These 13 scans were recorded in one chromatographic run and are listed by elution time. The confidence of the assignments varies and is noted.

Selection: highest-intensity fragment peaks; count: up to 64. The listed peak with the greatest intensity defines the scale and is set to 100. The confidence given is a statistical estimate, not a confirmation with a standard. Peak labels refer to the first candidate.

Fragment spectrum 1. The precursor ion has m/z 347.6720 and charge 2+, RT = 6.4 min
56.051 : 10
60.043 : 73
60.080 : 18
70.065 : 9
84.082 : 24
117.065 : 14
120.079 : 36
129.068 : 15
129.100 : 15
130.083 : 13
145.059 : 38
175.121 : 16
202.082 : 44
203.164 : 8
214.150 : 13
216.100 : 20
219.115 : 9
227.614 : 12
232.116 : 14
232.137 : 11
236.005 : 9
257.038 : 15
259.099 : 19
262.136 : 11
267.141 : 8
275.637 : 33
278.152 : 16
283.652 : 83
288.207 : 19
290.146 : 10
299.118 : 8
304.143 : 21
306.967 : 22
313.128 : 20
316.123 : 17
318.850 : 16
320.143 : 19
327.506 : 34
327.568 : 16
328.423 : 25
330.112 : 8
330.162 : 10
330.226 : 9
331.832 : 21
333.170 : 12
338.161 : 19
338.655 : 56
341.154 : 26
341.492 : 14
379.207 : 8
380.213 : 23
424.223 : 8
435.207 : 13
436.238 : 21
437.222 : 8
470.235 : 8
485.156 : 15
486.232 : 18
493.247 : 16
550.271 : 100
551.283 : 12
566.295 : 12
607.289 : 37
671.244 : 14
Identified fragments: no assignments
Leading candidate: no confident match

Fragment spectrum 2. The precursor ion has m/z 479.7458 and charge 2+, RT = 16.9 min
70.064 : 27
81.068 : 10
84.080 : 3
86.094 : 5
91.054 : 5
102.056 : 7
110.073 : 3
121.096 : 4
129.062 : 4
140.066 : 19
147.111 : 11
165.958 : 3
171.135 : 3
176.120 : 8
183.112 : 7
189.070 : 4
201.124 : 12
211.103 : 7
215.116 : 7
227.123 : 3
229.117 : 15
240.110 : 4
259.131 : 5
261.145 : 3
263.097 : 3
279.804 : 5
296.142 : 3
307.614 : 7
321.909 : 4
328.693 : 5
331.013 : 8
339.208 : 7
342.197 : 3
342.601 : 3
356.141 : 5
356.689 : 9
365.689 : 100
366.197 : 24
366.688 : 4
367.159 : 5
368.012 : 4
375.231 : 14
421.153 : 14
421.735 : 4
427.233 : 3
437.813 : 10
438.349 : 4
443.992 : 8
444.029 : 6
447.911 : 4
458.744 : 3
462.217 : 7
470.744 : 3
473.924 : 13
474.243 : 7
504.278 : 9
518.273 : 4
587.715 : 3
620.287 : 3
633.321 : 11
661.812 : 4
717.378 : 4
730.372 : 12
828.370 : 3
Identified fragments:
- 375.231: y3 +VTR
- 504.278: y4 +E
- 633.321: y5 +E
- 730.372: y6 +P
- 365.689: y6++
- 229.117: b2 +EV
- 356.689: y6-H2O++
- 102.056: a1
- 201.124: a2
- 470.744: parent-H2O++
- 70.064: Imm-P
Leading candidate: EVPEEVTR (60%)

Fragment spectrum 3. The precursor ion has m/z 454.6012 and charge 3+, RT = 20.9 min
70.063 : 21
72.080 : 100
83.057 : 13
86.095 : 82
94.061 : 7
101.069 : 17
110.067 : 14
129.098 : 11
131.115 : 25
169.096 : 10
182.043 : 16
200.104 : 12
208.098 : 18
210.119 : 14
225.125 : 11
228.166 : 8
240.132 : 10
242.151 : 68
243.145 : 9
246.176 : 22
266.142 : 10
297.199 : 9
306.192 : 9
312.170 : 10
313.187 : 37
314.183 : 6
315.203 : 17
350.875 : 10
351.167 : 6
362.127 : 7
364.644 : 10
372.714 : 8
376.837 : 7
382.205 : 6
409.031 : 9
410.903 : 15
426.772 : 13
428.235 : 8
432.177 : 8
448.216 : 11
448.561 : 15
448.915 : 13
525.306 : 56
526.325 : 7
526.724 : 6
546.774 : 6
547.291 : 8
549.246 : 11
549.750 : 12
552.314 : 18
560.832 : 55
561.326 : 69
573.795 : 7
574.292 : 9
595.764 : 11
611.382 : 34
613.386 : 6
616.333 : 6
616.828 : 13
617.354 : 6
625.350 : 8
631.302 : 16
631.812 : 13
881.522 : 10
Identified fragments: no assignments
Leading candidate: not identified

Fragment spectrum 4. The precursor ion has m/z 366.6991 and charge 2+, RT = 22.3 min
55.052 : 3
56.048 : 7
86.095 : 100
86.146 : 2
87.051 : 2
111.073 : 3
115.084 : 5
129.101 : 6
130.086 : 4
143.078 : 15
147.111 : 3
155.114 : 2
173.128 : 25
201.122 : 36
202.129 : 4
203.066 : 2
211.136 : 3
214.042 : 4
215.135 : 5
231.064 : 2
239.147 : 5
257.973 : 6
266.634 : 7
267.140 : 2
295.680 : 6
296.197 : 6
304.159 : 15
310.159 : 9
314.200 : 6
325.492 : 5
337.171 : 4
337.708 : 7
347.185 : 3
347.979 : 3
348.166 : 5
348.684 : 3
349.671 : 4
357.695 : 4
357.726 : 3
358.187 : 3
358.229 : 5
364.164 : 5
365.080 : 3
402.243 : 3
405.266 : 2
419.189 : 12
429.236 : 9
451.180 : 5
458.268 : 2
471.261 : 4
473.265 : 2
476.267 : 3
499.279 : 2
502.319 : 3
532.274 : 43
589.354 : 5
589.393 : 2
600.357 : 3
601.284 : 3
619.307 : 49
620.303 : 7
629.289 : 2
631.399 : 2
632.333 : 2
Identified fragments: no assignments
Leading candidate: unknown

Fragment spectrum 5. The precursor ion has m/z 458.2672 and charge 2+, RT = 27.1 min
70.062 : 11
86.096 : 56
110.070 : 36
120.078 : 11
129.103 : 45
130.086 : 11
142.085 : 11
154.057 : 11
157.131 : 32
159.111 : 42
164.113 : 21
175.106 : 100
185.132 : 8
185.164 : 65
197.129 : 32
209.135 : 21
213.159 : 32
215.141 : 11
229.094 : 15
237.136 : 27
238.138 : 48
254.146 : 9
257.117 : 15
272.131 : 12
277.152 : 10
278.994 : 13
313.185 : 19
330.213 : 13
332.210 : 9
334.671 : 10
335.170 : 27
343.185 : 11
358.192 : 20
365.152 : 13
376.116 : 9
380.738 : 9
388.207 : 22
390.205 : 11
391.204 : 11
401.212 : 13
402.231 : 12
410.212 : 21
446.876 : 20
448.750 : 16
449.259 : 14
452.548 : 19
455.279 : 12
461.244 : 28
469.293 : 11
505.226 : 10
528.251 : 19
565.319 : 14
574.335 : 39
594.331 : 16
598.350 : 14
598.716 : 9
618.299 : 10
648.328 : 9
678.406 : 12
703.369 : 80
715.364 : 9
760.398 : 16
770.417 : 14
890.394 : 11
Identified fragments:
- 390.205: y3 +NTR
- 461.244: y4 +A
- 574.335: y5 +I
- 703.369: y6 +E
- 213.159: b2 +LV
- 455.279: b4 +EI
- 343.185: y6-H2O++
- 185.164: a2
- 449.259: parent-H2O++
- 86.096: Imm-L/I
Leading candidate: LVEIANTR (50%)

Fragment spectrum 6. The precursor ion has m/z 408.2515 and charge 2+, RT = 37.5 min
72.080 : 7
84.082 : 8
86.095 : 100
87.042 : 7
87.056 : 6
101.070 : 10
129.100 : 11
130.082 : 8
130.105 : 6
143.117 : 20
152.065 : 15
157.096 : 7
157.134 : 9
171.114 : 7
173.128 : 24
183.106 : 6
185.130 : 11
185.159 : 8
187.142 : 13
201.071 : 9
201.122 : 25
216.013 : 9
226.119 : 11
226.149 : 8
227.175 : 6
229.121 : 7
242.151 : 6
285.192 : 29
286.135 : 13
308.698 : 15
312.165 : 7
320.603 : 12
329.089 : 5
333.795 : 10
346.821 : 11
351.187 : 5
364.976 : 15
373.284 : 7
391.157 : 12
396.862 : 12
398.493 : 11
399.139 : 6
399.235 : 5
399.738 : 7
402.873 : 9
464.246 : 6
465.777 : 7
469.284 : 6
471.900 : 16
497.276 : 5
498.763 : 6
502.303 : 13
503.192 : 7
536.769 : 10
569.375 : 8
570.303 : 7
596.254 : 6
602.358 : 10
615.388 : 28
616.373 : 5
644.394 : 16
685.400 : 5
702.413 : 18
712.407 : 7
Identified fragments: no assignments
Leading candidate: no peptide assigned

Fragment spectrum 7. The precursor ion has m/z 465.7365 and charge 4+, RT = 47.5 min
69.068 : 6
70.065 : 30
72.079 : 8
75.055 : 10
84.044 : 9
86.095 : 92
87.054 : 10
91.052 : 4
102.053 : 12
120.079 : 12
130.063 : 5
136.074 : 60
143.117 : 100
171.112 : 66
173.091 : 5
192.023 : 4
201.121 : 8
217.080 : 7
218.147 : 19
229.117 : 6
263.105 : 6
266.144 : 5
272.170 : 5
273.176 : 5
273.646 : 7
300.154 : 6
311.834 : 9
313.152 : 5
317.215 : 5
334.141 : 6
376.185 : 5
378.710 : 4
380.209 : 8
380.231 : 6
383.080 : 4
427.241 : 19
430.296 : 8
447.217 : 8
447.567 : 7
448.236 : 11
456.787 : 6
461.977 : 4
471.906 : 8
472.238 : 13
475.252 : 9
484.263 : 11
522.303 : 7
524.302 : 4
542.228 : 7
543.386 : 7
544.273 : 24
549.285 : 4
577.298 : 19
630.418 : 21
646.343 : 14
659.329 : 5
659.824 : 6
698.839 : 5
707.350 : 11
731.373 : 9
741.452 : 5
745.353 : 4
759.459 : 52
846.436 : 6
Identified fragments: no assignments
Leading candidate: unidentified

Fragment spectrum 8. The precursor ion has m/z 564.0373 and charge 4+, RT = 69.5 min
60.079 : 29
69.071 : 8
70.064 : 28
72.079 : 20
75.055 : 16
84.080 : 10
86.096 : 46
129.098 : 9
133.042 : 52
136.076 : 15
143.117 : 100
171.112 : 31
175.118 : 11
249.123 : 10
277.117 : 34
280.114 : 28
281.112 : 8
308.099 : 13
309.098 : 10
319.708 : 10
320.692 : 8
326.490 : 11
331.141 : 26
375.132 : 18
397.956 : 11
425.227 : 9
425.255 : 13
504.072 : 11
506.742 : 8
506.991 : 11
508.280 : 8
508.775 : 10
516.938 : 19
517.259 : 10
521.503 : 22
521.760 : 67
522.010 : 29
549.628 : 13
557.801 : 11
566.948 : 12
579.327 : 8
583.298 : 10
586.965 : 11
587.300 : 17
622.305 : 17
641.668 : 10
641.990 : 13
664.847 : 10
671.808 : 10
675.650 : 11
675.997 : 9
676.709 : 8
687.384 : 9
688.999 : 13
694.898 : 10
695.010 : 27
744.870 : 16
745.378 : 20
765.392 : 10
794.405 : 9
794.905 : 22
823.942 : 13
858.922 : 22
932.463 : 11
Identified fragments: no assignments
Leading candidate: unassigned

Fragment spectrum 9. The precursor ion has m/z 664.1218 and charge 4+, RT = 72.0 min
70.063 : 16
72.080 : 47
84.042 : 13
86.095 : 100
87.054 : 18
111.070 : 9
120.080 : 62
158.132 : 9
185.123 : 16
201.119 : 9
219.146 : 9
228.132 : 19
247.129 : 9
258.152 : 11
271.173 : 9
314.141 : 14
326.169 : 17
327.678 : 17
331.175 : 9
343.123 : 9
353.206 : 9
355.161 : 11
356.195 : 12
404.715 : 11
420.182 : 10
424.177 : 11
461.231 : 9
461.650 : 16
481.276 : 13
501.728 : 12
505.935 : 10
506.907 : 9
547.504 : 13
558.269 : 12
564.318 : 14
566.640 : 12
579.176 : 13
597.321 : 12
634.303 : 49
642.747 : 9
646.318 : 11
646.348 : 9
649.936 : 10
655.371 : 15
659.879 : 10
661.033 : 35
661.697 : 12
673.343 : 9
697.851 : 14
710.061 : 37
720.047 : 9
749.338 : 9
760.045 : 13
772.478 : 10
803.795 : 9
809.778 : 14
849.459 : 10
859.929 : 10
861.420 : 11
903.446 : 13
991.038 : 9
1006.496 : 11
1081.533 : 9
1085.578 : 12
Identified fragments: no assignments
Leading candidate: none found

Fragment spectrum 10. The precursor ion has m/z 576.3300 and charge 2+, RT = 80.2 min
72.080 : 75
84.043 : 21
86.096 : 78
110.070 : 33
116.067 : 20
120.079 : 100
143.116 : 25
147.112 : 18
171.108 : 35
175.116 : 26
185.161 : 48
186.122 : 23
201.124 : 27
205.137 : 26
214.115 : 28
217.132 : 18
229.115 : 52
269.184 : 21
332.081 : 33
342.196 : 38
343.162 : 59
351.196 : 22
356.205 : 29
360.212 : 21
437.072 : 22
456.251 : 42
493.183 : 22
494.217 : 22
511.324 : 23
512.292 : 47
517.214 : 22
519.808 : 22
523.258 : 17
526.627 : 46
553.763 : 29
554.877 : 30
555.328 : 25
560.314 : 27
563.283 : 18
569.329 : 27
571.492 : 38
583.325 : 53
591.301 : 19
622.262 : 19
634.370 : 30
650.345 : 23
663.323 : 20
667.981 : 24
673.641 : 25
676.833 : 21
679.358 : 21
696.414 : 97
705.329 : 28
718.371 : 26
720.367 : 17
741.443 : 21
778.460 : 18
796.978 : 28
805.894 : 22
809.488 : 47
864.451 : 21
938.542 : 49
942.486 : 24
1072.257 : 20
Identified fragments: no assignments
Leading candidate: unidentified

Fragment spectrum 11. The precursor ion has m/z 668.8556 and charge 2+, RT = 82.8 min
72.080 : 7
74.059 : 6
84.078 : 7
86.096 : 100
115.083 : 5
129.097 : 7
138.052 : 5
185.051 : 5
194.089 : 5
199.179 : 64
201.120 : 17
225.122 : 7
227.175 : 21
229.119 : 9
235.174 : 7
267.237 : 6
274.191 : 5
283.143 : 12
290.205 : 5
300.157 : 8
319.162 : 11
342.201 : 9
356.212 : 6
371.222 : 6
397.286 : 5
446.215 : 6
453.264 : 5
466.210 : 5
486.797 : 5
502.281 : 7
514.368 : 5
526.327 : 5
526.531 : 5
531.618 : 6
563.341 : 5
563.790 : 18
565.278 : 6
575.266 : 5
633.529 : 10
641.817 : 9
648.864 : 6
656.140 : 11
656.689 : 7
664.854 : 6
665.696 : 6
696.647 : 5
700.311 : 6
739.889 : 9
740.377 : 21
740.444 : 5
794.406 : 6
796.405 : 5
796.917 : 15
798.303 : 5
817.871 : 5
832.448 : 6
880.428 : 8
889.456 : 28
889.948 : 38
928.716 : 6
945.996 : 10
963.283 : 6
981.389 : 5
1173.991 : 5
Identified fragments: no assignments
Leading candidate: unassigned

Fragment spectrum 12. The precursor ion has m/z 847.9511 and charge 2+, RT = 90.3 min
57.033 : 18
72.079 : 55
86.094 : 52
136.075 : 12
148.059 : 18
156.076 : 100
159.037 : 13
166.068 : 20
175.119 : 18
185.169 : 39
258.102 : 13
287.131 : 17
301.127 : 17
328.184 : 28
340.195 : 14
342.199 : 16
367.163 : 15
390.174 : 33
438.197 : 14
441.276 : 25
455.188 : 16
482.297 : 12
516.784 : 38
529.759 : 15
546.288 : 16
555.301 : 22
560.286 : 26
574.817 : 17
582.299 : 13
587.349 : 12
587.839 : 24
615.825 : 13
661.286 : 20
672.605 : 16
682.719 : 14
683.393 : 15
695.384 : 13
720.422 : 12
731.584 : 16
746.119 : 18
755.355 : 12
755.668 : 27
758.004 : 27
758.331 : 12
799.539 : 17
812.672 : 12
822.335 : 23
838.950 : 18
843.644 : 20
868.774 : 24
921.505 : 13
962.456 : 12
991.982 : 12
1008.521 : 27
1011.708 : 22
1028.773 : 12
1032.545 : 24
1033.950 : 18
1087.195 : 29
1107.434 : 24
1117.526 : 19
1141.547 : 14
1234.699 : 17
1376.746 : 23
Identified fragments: no assignments
Leading candidate: not identified

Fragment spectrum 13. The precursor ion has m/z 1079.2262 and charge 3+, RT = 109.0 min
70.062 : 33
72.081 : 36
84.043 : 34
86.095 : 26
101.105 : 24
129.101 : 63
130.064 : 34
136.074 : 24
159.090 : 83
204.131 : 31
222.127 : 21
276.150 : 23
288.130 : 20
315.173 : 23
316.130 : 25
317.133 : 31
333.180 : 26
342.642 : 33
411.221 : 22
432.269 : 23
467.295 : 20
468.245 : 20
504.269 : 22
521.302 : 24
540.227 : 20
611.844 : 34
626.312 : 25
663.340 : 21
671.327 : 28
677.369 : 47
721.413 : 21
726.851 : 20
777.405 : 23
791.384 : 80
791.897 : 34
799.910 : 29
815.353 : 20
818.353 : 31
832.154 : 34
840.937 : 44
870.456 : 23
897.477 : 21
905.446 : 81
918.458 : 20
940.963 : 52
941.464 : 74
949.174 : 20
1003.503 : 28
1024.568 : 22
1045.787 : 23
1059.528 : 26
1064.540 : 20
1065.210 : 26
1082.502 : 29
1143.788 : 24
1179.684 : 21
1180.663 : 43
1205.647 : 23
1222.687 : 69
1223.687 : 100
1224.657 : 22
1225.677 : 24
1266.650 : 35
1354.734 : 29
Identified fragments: no assignments
Leading candidate: no reliable match

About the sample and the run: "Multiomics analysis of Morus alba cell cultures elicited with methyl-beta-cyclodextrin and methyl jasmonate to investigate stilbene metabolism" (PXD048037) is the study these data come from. Sample organism: Morus alba. Conditions of this sample: material: suspension culture cells; extract: total protein, phenol extraction, tryptic digest. Proteins were subjected to digestion with trypsin. Instrument = 6550 iFunnel Q-TOF LC/MS; fragmentation = CID.